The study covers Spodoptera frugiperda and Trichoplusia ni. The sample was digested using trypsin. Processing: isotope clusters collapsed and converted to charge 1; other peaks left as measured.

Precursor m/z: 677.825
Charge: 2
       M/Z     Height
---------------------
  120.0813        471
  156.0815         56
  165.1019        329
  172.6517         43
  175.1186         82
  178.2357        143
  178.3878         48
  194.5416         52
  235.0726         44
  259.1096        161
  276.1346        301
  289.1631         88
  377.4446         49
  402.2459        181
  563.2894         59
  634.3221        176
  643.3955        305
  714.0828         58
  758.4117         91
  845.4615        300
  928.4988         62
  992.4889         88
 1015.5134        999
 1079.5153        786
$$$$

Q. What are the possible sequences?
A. FQSM(+15.99)SDQIINR (prob. 99%)

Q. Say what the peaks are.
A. 1015.5134 = y9-CH4SO, 1079.5153 = y9, 120.0813 = F immonium, 643.3955 = y5, 276.1346 = b2, 845.4615 = y7, 402.2459 = y3, 259.1096 = b2-NH3, 758.4117 = y6, 289.1631 = y2, 992.4889 = y8, 175.1186 = y1, 235.0726 = int(SM(+15.99))